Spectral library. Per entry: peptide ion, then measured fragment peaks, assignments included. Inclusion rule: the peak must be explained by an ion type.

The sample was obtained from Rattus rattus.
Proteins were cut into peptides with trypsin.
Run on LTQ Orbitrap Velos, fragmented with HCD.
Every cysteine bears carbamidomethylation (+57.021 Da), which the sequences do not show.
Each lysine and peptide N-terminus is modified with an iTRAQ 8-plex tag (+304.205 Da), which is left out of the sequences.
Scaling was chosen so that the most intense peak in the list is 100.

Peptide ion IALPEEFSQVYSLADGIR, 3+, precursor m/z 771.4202
101.071	4	Imm-Q
102.055	4	Imm-E
136.076	9	Imm-Y
158.092	3	y(1)-NH3+
175.119	17	y(1)+
199.108	5	int PE-CO
207.113	2	int FS-CO
216.098	11	int SQ
217.098	3	int FS-H2O
227.103	17	int PE
235.108	3	int FS
251.102	2	int YS
305.207	5	intact tag
315.167	3	int SQV
328.199	3	y(3)-NH3+
345.151	2	int FSQ-H2O
345.225	57	y(3)+
356.146	31	int PEE
363.167	3	int FSQ
390.297	4	a(1)+
418.292	32	b(1)+
460.252	8	y(4)+
489.329	51	b(2)+
503.213	5	int PEEF
531.289	16	y(5)+
574.419	9	a(3)+
590.248	2	int PEEFS
602.413	100	b(3)+
644.373	10	y(6)+
718.302	4	int PEEFSQ
731.405	27	y(7)+
828.510	16	b(5)+
876.458	5	y(8)-H2O+
894.468	54	y(8)+
929.558	3	a(6)+
957.552	36	b(6)+
993.536	17	y(9)+
1104.609	4	b(7)+
1121.598	4	y(10)+
1173.636	2	b(8)-H2O+
1191.641	2	b(8)+
1208.632	3	y(11)+
Reliability: very strong

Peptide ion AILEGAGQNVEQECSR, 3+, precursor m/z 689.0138
101.071	10	Imm-Q
102.055	12	Imm-E
129.066	16	int GA
133.043	4	Imm-C(cam)
158.092	7	y(1)-NH3+
175.119	24	y(1)+
186.087	15	int GQ
186.124	8	int NV-CO
214.118	4	int NV
240.098	12	int EQ-H2O
243.134	7	int LE
244.140	8	y(2)-H2O+
245.125	6	y(2)-NH3+
258.109	6	int EQ
262.151	9	y(2)+
300.153	5	int LEG
305.210	7	intact tag
348.252	6	a(1)+
376.247	100	b(1)+
405.155	7	y(3)-NH3+
422.181	18	y(3)+
461.336	15	a(2)+
489.331	82	b(2)+
551.224	13	y(4)+
574.419	5	a(3)+
602.415	36	b(3)+
661.273	4	y(5)-H2O+
662.257	7	y(5)-NH3+
679.283	20	y(5)+
731.457	15	b(4)+
788.479	26	b(5)+
790.316	10	y(6)-H2O+
791.309	5	y(6)-H2O+ iso1
808.325	32	y(6)+
859.517	8	b(6)+
907.394	10	y(7)+
916.540	4	b(7)+
1004.410	4	y(8)-NH3+
1021.438	8	y(8)+
Reliability: very strong

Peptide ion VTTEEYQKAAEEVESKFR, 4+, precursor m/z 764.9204
102.055	18	Imm-E
136.076	34	Imm-Y
175.119	36	y(1)+
305.210	38	intact tag
322.188	10	y(2)+
376.283	17	a(1)+
404.279	100	b(1)+
421.263	28	y(4)++
487.317	10	b(2)-H2O+
505.324	18	b(2)+
535.318	29	y(6)++
588.366	10	b(3)-H2O+
599.843	14	y(7)++
606.376	12	b(3)+
664.364	13	y(8)++
699.878	30	y(9)++
731.743	13	y(13)+++
735.406	48	b(4)+
760.664	11	parent-NH3++++
794.441	12	b(8)++
841.525	21	y(4)+
864.458	50	b(5)+
885.137	10	y(17)+++
885.472	24	y(17)+++ iso1
912.487	12	b(16)+++
951.542	11	y(11)++
970.557	23	y(5)+
1027.525	19	b(6)+
1069.629	13	y(6)+
1155.589	17	b(7)+
1156.576	10	b(7)+ iso1
1198.671	14	y(7)+
1327.706	19	y(8)+
1398.757	17	y(9)+
1469.783	9	y(10)+
Reliability: very strong

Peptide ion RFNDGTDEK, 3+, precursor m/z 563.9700
102.055	9	Imm-E
231.160	20	b(1)++
305.211	11	intact tag
361.716	18	b(3)++
419.229	100	b(4)++
447.741	20	b(5)++
451.316	32	y(1)+
461.312	13	b(1)+
489.259	11	b(6)-H2O++
498.263	13	b(6)++
546.774	11	b(7)-H2O++
547.266	9	b(7)-NH3++
555.778	51	b(7)++
580.360	10	y(2)+
591.357	17	b(2)-NH3+
705.398	15	b(3)-NH3+
722.423	12	b(3)+
820.426	20	b(4)-NH3+
837.452	42	b(4)+
894.468	8	b(5)+
1093.532	10	b(7)-NH3+
1110.550	26	b(7)+
Reliability: very strong

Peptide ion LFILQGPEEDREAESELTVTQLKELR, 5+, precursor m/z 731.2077
101.071	8	Imm-Q
102.055	4	Imm-E
175.119	12	y(1)+
242.151	11	int LQ
288.203	14	y(2)+
305.211	6	intact tag
390.298	5	a(1)+
417.249	4	y(3)+
418.294	45	b(1)+
537.372	11	a(2)+
545.845	4	y(6)++
565.363	100	b(2)+
596.371	17	y(7)++
645.904	14	y(8)++
650.451	11	a(3)+
678.447	79	b(3)+
696.429	19	y(9)++
736.082	5	y(16)+++
752.969	8	y(10)++
791.532	17	b(4)+
849.543	5	y(4)+
892.803	20	y(20)+++
911.811	37	y(21)+++
919.591	5	b(5)+
954.496	13	y(22)+++
962.629	5	y(5)+
992.186	3	y(23)+++
992.526	8	y(23)+++ iso1
1074.540	4	b(16)++
1090.690	6	y(6)+
1191.740	9	y(7)+
Reliability: very strong